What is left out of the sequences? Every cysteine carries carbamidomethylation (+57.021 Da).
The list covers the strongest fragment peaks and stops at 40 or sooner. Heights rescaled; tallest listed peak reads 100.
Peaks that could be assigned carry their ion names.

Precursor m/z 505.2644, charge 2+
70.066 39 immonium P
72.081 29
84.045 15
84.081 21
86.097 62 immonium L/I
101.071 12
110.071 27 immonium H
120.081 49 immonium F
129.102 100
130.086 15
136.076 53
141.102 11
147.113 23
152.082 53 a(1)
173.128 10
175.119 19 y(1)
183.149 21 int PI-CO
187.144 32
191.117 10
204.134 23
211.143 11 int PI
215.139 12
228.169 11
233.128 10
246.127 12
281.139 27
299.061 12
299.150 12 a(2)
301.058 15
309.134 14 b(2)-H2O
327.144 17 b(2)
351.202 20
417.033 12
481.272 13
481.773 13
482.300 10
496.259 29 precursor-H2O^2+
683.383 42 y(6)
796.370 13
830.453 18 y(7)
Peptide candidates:
1) [Acetyl]-HFSNPIPR [0.55]

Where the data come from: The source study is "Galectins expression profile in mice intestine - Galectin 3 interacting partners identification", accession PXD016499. Organism(s): Mus musculus. Sample conditions: strain: C57BL/6; material: jejunum enterocytes. Proteins were proteolysed with trypsin. The fragmentation method was HCD.